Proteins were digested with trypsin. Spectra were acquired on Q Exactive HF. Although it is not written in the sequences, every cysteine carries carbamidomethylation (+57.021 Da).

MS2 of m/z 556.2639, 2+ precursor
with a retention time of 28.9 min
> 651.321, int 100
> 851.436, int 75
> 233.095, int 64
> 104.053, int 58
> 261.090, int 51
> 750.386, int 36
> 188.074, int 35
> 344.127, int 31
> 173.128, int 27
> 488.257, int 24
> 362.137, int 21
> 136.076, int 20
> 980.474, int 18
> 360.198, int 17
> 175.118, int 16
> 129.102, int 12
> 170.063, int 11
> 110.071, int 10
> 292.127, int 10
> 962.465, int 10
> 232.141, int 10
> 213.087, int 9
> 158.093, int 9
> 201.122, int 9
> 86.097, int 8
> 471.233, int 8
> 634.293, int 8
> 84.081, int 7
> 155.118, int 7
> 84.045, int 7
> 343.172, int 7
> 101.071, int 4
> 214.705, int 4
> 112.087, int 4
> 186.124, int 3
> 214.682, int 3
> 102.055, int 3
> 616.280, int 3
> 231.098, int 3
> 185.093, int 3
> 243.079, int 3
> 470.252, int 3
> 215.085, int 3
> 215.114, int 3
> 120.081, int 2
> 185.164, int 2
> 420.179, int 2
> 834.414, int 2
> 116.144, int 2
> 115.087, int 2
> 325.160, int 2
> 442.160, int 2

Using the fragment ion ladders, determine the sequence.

Precursor at m/z 556.2639 and 2+, hence neutral mass 1110.513 Da.

y ions read from the C-terminal end; the starting point is water plus a proton (19.018):
y1 175.118: +156.100 = R
y2 232.141: +57.023 = G
y3 360.198: +128.057 = Q
y4 488.257: +128.059 = Q
y5 651.321: +163.064 = Y
y6 750.386: +99.065 = V
y7 851.436: +101.050 = T
y8 980.474: +129.038 = E
Last y ion to whole peptide (MH+): 131.05 = M

Beginning at a proton (1.007), read the b ions from the N-terminus:
b2 261.090: +260.083 = possibly E + M
b3 362.137: +101.047 = T

This spectrum was matched to METVYQQGR, which has a computed mass of 1110.513 Da.

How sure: firm
Annotated peaks: imm(E-18) 84.045, imm(Q) 101.071, imm(E) 102.055, imm(M) 104.053, imm(R-17) 112.087, imm(Y) 136.076, y1-17 158.093, internal TV-28 173.128, y1 175.118, internal TV 201.122, internal ET-18 213.087, y2-17 215.114, internal ET 231.098, y2 232.141, a2 233.095, b2-18 243.079, b2 261.090, internal YQ 292.127, y3-17 343.172, b3-18 344.127, y3 360.198, b3 362.137, y4-17 471.233, y4 488.257, y5-17 634.293, y5 651.321, y6 750.386, y7-17 834.414, y7 851.436, y8-18 962.465, y8 980.474